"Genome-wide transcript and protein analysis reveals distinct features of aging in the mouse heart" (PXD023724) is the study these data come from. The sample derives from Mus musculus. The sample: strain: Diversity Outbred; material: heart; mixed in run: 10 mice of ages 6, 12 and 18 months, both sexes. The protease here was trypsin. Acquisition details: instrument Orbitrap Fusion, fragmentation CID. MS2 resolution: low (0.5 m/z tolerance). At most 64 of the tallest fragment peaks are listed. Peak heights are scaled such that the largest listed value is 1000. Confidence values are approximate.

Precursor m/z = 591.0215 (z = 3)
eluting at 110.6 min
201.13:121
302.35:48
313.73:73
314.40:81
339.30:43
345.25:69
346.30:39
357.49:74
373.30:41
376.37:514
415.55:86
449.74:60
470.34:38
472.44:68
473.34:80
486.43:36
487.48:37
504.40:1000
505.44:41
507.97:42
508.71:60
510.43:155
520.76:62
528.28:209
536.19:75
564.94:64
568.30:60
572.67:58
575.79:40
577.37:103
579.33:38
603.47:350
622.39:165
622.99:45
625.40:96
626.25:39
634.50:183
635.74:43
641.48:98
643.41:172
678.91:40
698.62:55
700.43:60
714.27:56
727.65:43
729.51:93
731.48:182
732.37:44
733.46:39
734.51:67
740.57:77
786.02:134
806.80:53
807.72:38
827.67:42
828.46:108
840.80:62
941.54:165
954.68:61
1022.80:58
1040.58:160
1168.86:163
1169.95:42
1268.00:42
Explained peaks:
mz,ion
376.37,y1 +K(tmt)
504.40,y2 +Q
603.47,y3 +V
302.35,y3(2+)
731.48,y4 +Q
472.44,y6(2+) +LV
507.97,y7(2+) +A
564.94,y9(2+) +GG
622.39,y10(2+) +D
678.91,y11(2+) +L
729.51,y12(2+) +T
786.02,y13(2+) +I
201.13,b2 +SI
314.40,b3 +I
528.28,b5 +TL
643.41,b6 +D
700.43,b7 +G
828.46,b9 +GA
941.54,b10 +L
1040.58,b11 +V
1168.86,b12 +Q
634.50,b13(2+) +V
698.62,b14(2+) +Q
486.43,y2-H2O
510.43,b5-H2O
625.40,b6-H2O or b13-H2O(2+)
505.44,y2 13C
732.37,y4 13C
1169.95,b12 13C
Best hit: SIITLDGGALVQVQK(tmt)
Conf.: 99%
Mods: a TMT 6/10/11-plex tag on K15
Chemical formula: C76[13C]4H140N19[15N]O24
Calculated monoisotopic mass: 1770.0454 Da
Precursor error: -1.5 ppm
Bond coverage: 13 of 14
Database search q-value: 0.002
Precursor neutral mass: 1770.043 Da
Order not fixed by the main ion series: S1-I2